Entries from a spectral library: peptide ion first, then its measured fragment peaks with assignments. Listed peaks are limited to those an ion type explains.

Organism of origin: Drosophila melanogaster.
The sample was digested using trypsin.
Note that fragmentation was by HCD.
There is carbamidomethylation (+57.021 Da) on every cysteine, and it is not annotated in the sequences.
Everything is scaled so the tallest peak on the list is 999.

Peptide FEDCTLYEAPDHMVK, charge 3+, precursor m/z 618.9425
102.056 184 immonium E
120.082 999 immonium F
136.076 647 immonium Y
147.113 114 y1
249.124 429 a2
277.119 220 b2
363.685 110 y6^2
392.147 110 b3
481.188 119 internal PDHM
514.283 242 y4
580.256 119 internal PDHMV
726.364 556 y6
797.401 378 y7
908.434 104 y8-H2O
926.444 230 y8
1089.508 306 y9
Estimated confidence: 0.99

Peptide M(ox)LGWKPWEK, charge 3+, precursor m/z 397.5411
104.054 121 immonium M
129.103 999 y1-H2O
130.087 275 y1-NH3
147.114 436 y1
159.092 182 immonium W
233.133 250 a2
254.151 151 b3-CH4SO
258.146 131 y2-H2O
276.157 94 y2
280.149 100 y4^2
462.237 138 y3
465.748 92 y7^2
559.290 505 y4
687.385 116 y5
Estimated confidence: 0.99